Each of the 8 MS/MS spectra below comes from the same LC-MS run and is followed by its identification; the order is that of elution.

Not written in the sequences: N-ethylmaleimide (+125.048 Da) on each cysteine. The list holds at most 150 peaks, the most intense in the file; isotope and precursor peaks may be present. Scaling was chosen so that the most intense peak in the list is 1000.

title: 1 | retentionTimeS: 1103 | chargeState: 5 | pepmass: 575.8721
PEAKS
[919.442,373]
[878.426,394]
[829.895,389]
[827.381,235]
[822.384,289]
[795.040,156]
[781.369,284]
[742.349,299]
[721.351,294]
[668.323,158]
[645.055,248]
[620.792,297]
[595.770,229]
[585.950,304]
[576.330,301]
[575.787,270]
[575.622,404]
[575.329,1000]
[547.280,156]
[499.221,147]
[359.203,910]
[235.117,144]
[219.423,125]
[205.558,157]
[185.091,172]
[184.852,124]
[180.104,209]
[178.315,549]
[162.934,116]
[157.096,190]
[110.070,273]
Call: SPNPPSASSSAHPPPSSHPHPTSSSTPSR
Confidence: 0.90
PTMs: none
Species: Rhodotorula toruloides
Observed mass: 2874.324 Da
Marked peaks:
ion	m/z
y3	359.203
y17++	878.426
y16++	829.895
y9	919.442
y17+++	585.950
y22+++	742.349
y7	721.351
y8	822.384
y15++	781.369
imm(H)	110.070
y25+++	827.381
y3++	180.104
a2	157.096
b2	185.091
y24+++	795.040
y5	547.280
HP internal	235.117

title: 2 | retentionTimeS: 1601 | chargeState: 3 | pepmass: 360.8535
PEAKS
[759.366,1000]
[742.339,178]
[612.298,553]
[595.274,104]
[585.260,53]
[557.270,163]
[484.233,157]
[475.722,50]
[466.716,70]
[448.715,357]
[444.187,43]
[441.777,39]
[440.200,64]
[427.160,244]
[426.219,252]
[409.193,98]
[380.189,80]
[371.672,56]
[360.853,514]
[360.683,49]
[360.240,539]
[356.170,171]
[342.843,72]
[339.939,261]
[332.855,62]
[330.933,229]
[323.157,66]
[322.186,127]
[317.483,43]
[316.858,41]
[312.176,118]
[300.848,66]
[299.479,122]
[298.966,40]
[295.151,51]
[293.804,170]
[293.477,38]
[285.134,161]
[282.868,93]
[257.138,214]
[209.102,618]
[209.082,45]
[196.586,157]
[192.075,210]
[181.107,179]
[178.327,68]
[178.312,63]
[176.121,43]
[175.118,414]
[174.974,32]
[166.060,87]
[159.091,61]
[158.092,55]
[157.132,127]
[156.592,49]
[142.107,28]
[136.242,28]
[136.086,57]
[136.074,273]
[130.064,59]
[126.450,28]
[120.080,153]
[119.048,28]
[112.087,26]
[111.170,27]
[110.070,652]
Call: IAHFWNHR
Confidence: 0.99
PTMs: none
Observed mass: 1079.539 Da
Marked peaks:
ion	m/z
y5	759.366
imm(H)	110.070
AH internal	209.102
y4	612.298
p+++	360.853
y1	175.118
y6++	448.715
y3	426.219
HF-CO internal	257.138
AH-CO internal	181.107
y5-NH3	742.339
AHF internal	356.170
HF internal	285.134
y7++	484.233
imm(F)	120.080
a2	157.132
b3	322.186
y6+++	299.479
y2	312.176
y4-NH3	595.274
y3-NH3	409.193
y5++	380.189
y7+++	323.157
y6-NH3++	440.200
imm(W)	159.091
y5-NH3++	371.672
y1-NH3	158.092
y2-NH3	295.151
y7-NH3++	475.722
y2++	156.592
y1 13C	176.121
imm(R-NH3)	112.087

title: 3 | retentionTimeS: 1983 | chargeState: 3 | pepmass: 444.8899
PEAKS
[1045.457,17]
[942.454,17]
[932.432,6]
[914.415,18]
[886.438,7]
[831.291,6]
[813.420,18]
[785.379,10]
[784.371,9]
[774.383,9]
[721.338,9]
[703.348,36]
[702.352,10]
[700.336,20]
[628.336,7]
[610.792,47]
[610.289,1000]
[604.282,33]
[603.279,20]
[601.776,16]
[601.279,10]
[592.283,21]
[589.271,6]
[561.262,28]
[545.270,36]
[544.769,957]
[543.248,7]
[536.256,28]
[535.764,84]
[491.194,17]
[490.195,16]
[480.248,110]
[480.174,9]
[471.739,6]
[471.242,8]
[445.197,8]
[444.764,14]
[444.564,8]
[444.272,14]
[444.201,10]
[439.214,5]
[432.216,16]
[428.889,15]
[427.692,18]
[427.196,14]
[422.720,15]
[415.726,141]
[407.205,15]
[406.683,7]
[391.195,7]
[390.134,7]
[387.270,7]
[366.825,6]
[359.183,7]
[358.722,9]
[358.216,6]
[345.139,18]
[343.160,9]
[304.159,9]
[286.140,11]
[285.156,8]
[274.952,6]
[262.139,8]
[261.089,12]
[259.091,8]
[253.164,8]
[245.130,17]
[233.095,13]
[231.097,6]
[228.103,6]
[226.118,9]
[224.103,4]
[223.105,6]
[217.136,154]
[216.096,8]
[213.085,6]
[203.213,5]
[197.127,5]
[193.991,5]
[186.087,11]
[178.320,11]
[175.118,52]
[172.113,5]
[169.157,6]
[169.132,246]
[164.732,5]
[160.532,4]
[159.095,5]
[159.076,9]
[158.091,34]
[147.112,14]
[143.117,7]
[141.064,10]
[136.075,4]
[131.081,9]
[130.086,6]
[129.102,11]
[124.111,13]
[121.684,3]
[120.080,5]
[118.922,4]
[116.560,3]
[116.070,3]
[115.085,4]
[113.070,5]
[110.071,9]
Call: LMEELREQER
Confidence: 0.99
PTMs: none
Observed mass: 1331.648 Da
Marked peaks:
ion	m/z
y9++	610.289
y8++	544.769
a2	217.136
y6++	415.726
y7++	480.248
y8-H2O++	535.764
y1	175.118
y9++ 13C	610.792
y8++ 13C	545.270
y1-NH3	158.091
y8-NH3++	536.256
y4	561.262
y5-NH3	700.336
y6-NH3	813.420
b2	245.130
y7-NH3	942.454
y3	432.216
y9-NH3++	601.776
ME-CO internal	233.095
ME internal	261.089
y9-H2O++	601.279
y2	304.159
y7-H2O++	471.242
EE internal	259.091
y5++	359.183
y4-H2O	543.248
MEE internal	390.134
y7-H2O++ 13C	471.739
EE-CO internal	231.097
p-NH3+++	439.214
y1-NH3 13C	159.095

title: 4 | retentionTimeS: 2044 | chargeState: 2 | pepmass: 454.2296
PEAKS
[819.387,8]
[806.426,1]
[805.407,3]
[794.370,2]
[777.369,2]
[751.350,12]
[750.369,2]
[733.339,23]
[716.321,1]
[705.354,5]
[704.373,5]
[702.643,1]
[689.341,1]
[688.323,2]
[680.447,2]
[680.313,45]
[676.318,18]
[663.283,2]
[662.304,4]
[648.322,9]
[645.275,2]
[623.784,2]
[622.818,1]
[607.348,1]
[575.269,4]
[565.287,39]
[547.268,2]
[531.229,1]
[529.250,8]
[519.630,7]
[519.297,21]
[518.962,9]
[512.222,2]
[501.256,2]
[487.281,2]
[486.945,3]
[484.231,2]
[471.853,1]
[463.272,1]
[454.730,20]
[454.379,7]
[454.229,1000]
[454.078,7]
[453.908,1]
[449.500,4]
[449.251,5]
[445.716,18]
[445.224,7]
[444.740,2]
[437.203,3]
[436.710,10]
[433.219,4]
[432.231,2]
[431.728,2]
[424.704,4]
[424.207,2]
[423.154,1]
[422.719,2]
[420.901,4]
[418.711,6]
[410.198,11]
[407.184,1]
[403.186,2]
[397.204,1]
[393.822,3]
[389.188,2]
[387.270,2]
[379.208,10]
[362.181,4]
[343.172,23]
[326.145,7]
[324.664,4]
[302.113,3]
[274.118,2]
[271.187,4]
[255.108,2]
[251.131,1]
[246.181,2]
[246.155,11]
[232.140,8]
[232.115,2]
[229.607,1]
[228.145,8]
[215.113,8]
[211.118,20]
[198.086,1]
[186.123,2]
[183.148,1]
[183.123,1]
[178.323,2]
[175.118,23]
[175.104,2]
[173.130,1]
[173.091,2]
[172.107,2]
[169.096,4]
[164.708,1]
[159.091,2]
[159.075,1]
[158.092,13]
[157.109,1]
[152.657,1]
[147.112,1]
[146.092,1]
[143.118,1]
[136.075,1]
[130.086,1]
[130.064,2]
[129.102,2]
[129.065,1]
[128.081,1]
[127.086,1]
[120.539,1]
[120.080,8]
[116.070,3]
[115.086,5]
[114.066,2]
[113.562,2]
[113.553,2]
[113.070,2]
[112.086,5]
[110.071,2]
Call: ARDWFGR
Confidence: 0.99
PTMs: none
Observed mass: 906.445 Da
Marked peaks:
ion	m/z
p++	454.229
y5	680.313
y4	565.287
b3	343.172
b6	733.339
y1	175.118
b2-NH3	211.118
p++ 13C	454.730
p-NH3++	445.716
b5	676.318
y1-NH3	158.092
y6-NH3++	410.198
y3	379.208
a5	648.322
y6-NH3	819.387
y2-NH3	215.113
b4	529.250
b2	228.145
y2	232.140
imm(F)	120.080
p-H2O++	445.224
b3-NH3	326.145
y6++	418.711
imm(R-NH3)	112.086
y3-NH3	362.181
y5-H2O	662.304
DW internal	302.113
a4	501.256
imm(W)	159.091
y5-NH3	663.283
DW-CO internal	274.118
b4-NH3	512.222
y1-H2O	157.109

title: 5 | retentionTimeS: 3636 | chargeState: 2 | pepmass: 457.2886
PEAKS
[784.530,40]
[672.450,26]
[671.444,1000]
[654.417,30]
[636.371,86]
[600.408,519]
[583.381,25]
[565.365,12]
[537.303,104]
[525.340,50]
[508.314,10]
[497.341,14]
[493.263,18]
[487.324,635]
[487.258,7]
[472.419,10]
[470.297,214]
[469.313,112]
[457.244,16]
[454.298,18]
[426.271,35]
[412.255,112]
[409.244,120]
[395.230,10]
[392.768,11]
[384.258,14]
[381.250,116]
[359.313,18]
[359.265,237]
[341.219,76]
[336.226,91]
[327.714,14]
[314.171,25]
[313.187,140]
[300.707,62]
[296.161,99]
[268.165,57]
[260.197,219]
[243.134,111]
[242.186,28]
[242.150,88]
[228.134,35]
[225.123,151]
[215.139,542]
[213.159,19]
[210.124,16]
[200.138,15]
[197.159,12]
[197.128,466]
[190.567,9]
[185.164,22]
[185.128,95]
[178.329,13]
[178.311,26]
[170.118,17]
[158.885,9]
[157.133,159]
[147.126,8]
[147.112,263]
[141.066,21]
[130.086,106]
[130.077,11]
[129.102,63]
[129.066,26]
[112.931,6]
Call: ELALQVLK
Confidence: 0.99
PTMs: none
Observed mass: 912.563 Da
Marked peaks:
ion	m/z
y6	671.444
y4	487.324
a2	215.139
y5	600.408
y1	147.112
y3	359.265
y2	260.197
y4-NH3	470.297
LA-CO internal	157.133
b2-H2O	225.123
ALQ internal	313.187
b4-H2O	409.244
y4-H2O	469.313
ALQV internal	412.255
b2	243.134
y1-NH3	130.086
b5-H2O	537.303
b3-H2O	296.161
LA internal	185.128
y6++	336.226
LQ internal	242.150
b6-H2O	636.371
LQV internal	341.219
y1-H2O	129.102
y5++	300.707
y7	784.530
QV internal	228.134
LALQ internal	426.271
y6-NH3	654.417
y2-H2O	242.186
y6 13C	672.450
b3	314.171
y5-NH3	583.381
VL-CO internal	185.164
VL internal	213.159
QV-CO internal	200.138
y7-NH3++	384.258
y6-NH3++	327.714
y7++	392.768

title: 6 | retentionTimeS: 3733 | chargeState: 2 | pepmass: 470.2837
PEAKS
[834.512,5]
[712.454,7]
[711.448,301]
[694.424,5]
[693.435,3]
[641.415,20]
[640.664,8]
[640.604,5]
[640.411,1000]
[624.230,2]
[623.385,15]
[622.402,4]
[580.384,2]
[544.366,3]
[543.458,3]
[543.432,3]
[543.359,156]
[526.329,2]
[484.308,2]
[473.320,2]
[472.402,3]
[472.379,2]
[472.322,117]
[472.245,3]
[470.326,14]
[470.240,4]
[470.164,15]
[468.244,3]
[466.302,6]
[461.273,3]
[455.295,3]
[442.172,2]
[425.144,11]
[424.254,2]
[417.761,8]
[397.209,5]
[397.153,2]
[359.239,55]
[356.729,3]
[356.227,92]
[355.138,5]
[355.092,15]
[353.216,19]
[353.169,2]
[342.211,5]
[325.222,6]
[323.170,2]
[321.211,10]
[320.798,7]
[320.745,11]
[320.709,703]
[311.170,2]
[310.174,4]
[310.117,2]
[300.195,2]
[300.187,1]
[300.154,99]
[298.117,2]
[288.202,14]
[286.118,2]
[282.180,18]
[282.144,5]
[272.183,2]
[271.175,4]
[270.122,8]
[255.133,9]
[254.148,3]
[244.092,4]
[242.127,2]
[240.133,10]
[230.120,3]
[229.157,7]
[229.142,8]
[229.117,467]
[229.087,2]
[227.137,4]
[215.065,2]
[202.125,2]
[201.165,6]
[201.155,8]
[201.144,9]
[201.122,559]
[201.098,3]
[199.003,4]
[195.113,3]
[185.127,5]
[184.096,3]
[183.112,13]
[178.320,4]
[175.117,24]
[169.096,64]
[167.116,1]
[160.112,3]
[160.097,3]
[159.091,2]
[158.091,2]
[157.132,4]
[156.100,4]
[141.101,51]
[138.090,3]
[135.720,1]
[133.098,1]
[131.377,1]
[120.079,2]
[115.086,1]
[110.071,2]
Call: DLAPALALR
Confidence: 0.99
PTMs: none
Observed mass: 938.553 Da
Marked peaks:
ion	m/z
y6	640.411
y6++	320.709
a2	201.122
b2	229.117
y7	711.448
y5	543.359
y4	472.322
b3	300.154
y7++	356.227
AP internal	169.096
y3	359.239
AP-CO internal	141.101
y1	175.117
y6 13C	641.415
LAPA internal	353.216
LAP internal	282.180
y6-NH3	623.385
y2	288.202
APA internal	240.133
y6++ 13C	321.211
y7 13C	712.454
PALAL internal	466.302
b3-H2O	282.144
b4	397.209
LA internal	185.127
y7-NH3	694.424
y3-NH3	342.211
LA-CO internal	157.132
y2-NH3	271.175
b2 13C	230.120
b5	468.244
y5 13C	544.366
y7++ 13C	356.729
p-H2O++	461.273
y4-NH3	455.295
y1-NH3	158.091
y5++	272.183
y5-NH3	526.329

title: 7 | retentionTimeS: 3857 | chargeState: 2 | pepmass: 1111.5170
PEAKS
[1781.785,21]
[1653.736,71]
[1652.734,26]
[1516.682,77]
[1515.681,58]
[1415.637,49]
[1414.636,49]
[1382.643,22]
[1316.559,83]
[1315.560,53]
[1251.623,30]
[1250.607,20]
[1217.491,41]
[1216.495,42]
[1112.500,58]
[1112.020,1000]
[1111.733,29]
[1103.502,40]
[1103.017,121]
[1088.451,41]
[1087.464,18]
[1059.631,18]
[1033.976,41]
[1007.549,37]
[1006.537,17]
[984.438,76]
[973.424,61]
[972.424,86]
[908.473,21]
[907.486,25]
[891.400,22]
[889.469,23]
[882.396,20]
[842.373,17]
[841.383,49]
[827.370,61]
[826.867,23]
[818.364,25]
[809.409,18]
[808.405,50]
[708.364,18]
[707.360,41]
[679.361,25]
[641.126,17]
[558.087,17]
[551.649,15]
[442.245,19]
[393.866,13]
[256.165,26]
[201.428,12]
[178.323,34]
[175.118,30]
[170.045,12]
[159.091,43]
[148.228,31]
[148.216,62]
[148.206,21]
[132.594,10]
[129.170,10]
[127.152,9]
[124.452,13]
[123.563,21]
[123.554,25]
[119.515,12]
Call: GVVWQHTVVEDMPYYQDR
Confidence: 0.99
PTMs: none
Observed mass: 2221.019 Da
Marked peaks:
ion	m/z
p-NH3++	1103.017
y7	972.424
y10 13C	1316.559
y12 13C	1516.682
y7 13C	973.424
y12	1515.681
y10	1315.560
b7	808.405
y11 13C	1415.637
y11	1414.636
y6	841.383
imm(W)	159.091
y9	1216.495
b6	707.360
y9 13C	1217.491
y1	175.118
y13	1652.734
b3	256.165
y13-NH3++	818.364
b8	907.486
b8-H2O	889.469
y13++	826.867
y14-NH3++	882.396
b11	1250.607
b4	442.245
y8	1087.464
b6 13C	708.364
b7 13C	809.409
b9	1006.537

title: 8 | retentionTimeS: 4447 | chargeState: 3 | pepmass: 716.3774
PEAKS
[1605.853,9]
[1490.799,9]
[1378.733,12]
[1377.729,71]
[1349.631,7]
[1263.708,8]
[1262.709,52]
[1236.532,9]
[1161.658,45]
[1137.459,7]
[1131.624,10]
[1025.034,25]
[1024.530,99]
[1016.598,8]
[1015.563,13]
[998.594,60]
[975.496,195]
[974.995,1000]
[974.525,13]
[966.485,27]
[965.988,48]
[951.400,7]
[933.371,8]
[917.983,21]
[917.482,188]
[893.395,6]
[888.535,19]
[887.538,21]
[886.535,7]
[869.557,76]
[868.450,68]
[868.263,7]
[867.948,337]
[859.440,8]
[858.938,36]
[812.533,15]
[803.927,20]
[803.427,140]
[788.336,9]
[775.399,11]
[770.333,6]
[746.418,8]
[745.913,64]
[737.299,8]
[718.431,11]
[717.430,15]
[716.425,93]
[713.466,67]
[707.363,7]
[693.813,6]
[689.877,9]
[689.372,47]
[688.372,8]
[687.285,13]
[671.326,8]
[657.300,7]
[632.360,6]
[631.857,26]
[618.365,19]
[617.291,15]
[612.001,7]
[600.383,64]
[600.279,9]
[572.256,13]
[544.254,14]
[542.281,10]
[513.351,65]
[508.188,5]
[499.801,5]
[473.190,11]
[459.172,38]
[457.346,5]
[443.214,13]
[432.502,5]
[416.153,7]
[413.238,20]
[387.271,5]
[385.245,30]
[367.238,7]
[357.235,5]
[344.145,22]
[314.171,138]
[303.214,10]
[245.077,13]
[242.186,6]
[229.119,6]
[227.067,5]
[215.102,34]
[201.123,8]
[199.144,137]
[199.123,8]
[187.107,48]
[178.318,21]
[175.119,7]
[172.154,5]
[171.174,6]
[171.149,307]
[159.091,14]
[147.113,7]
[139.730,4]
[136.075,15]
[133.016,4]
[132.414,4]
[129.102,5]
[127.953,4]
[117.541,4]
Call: VVDVEDIDTYEGVLSPIRK
Confidence: 0.99
PTMs: none
Observed mass: 2146.110 Da
Marked peaks:
ion	m/z
y17++	974.995
y15++	867.948
a2	171.149
y17++ 13C	975.496
y16++	917.482
y14++	803.427
b3	314.171
b2	199.144
y18++	1024.530
y8	869.557
y12	1377.729
y15++ 13C	868.450
y6	713.466
y4	513.351
y13++	745.913
y5	600.383
y9	998.594
y11	1262.709
VD-CO internal	187.107
y17-H2O++	965.988
y12++	689.372
y10	1161.658
DVED internal	459.172
y15-H2O++	858.938
VD internal	215.102
a4	385.245
y17-H2O++ 13C	966.485
y11++	631.857
y18++ 13C	1025.034
DVE internal	344.145
y16++ 13C	917.983
b4	413.238
y14++ 13C	803.927
y7	812.533
imm(Y)	136.075
VDVE internal	443.214
ED internal	245.077
y12 13C	1378.733
EDID internal	473.190
y2	303.214
b5	542.281
y14	1605.853
y12++ 13C	689.877
y13++ 13C	746.418
LS internal	201.123
y15-H2O++ 13C	859.440
y11 13C	1263.708
y1	147.113
VE internal	229.119
y11++ 13C	632.360
ED-H2O internal	227.067
y9++	499.801
y1-H2O	129.102
y6++	357.235
a2 13C	172.154
Probably mixed in: GGWDQGLVTEVIR (2+), giving y1 175.119, y3 387.271, b4 416.153, y6 716.425, y8 886.535

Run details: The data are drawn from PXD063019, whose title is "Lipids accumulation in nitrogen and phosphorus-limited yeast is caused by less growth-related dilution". Organisms in this study: Yarrowia lipolytica and Rhodotorula toruloides. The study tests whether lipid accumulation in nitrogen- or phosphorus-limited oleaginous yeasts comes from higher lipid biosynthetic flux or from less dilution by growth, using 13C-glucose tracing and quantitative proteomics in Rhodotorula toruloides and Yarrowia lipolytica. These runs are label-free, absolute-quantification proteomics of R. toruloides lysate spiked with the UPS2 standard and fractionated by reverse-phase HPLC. Sample details: strain: IFO0880; material: cells; method: label-free data-dependent acquisition, Orbitrap Fusion Lumos. Proteins were digested with trypsin. The peptide ions were fragmented by HCD.